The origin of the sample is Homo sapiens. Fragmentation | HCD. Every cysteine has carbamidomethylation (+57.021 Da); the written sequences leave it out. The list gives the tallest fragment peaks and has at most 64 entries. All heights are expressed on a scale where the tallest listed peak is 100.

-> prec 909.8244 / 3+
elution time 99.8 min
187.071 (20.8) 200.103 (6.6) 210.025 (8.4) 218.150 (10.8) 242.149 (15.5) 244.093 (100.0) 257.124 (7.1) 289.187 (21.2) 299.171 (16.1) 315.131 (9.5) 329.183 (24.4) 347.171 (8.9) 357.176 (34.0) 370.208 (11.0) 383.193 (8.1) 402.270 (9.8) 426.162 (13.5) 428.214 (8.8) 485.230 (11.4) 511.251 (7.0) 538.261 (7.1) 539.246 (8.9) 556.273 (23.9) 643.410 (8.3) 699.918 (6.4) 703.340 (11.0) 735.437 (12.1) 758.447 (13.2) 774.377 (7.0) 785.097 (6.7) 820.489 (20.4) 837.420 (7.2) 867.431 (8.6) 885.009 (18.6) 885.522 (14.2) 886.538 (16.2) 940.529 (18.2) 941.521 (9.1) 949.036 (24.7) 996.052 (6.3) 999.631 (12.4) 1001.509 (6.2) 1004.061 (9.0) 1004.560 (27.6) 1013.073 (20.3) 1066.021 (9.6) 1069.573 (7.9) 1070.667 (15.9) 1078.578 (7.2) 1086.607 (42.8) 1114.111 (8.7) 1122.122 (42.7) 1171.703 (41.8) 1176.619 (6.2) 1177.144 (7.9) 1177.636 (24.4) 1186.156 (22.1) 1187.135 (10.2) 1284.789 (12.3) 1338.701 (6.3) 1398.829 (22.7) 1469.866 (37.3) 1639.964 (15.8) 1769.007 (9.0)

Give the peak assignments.
187.071 -> b2+ | 200.103 -> internal QA | 218.150 -> y2+ | 242.149 -> internal LQ | 244.093 -> b3+ | 257.124 -> internal QQ | 289.187 -> y3+ | 299.171 -> internal GLQ | 315.131 -> internal QEG | 329.183 -> a4+ | 347.171 -> internal QAF | 357.176 -> b4+ | 370.208 -> internal AGLQ | 402.270 -> y4+ | 428.214 -> internal QEGI | 485.230 -> b5+ | 538.261 -> b6-H2O+ | 539.246 -> b6-NH3+ | 556.273 -> b6+ | 643.410 -> y6+ | 699.918 -> y13++ | 703.340 -> b7+ | 735.437 -> y14++ | 758.447 -> y7+ | 820.489 -> y16++ | 885.009 -> y17++ | 886.538 -> y8+ | 940.529 -> y18-NH3++ | 949.036 -> y18++ | 1004.061 -> y19-H2O++ | 1004.560 -> y19-NH3++ | 1013.073 -> y19++ | 1070.667 -> y10+ | 1086.607 -> y20++ | 1122.122 -> y21++ | 1171.703 -> y11+ | 1177.144 -> y22-H2O++ | 1177.636 -> y22-NH3++ | 1186.156 -> y22++ | 1284.789 -> y12+ | 1398.829 -> y13+ | 1469.866 -> y14+ | 1639.964 -> y16+ | 1769.007 -> y17+

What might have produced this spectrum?
DAGLQAFQQEGIANITALKDQLLAAK (confidence 99%)